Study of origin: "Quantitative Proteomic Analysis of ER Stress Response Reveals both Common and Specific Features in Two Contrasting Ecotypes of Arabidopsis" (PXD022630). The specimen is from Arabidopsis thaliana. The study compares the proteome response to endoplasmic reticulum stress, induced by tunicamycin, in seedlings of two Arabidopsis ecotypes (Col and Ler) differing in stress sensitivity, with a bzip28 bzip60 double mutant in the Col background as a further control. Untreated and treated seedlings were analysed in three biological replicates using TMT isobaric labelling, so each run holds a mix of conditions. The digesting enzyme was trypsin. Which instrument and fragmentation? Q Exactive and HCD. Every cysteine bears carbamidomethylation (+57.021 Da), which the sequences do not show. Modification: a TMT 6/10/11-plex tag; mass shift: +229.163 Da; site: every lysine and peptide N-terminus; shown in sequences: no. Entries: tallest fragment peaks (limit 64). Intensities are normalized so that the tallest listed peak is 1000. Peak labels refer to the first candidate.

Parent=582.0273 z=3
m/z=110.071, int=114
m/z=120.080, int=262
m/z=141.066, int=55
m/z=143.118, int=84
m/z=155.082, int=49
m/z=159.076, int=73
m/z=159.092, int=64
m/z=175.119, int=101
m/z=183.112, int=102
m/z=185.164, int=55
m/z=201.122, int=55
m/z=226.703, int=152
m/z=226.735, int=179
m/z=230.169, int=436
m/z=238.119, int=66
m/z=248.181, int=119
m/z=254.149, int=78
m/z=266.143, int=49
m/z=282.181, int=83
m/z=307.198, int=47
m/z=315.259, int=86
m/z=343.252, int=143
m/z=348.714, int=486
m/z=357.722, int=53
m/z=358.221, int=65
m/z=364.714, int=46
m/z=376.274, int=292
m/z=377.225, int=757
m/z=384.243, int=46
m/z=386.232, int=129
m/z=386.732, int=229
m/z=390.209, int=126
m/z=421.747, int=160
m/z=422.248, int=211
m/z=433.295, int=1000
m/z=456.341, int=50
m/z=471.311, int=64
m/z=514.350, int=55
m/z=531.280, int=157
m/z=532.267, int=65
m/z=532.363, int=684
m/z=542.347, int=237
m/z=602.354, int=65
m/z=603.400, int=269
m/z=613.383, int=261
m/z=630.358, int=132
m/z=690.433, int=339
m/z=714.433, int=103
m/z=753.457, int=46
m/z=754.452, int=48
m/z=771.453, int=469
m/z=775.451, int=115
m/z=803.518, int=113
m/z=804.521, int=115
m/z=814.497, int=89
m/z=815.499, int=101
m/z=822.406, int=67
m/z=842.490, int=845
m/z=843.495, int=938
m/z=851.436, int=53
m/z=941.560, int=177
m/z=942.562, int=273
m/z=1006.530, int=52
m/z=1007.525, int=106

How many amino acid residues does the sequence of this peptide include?
15 residues.

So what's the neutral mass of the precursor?
In daltons, 1743.060, from (m/z − 1.00728) × 3.

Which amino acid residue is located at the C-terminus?
Lysine, K.

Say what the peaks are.
376.274 (y1 +K), 433.295 (y2 +G), 532.363 (y3 +V), 603.400 (y4 +A), 690.433 (y5 +S), 803.518 (y6 +L), 343.252 (b1 +L), 471.311 (b3 +AG), 542.347 (b4 +A), 613.383 (b5 +A), 714.433 (b6 +T), 771.453 (b7 +G), 842.490 (b8 +A), 941.560 (b9 +V), 514.350 (y3-18), 315.259 (a1), 814.497 (a8), 141.066 (int TG-18), 159.076 (int TG), 183.112 (int LS-18), 201.122 (int LS), 230.169 (tag ion), 804.521 (y6 13C)

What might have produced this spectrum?
LAGAATGAVLSAVGK - 0.99

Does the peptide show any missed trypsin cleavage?
No missed cleavages.

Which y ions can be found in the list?
y1, y2, y3, y4, y5 and y6.